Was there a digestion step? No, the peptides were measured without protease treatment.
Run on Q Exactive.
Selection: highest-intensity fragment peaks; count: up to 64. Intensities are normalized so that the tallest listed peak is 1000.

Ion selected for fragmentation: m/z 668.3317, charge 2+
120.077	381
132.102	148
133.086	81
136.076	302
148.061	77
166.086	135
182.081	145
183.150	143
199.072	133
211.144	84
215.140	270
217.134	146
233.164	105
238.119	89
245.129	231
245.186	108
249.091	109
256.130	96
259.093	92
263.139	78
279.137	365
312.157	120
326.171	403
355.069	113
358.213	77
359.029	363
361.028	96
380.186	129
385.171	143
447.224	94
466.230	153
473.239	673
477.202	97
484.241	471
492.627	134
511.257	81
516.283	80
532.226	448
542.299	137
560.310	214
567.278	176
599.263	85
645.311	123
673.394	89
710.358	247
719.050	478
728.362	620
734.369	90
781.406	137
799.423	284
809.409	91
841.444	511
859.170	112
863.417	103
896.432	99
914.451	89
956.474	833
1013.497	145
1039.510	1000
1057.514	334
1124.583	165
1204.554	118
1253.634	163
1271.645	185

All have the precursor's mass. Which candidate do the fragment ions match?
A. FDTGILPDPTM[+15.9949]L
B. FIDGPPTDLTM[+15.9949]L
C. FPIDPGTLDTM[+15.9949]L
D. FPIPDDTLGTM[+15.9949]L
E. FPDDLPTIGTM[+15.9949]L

Which one? C, FPIDPGTLDTM[+15.9949]L. How many b and y ions match? 6 for A, 7 for B, 12 for C, 8 for D and 7 for E.

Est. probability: 98%
Labelled peaks:
132.10: y1+
183.15: internal PI-CO
211.14: internal PI
215.14: y2-CH4SO+
217.13: a2+
238.12: internal PGT-H2O
245.13: b2+
249.09: internal TM[+15.9949]
256.13: internal PGT
279.14: y2+
326.17: internal PID
358.21: b3+
380.19: y3+
473.24: b4+
477.20: y4-H2O+
484.24: internal PGTLD
710.36: b7-H2O+
728.36: b7+
799.42: y8-CH4SO+
841.44: b8+
863.42: y8+
914.45: y9-CH4SO+
956.47: b9+
1039.51: b10-H2O+
1057.51: b10+
1124.58: y11-CH4SO+
1204.55: b11+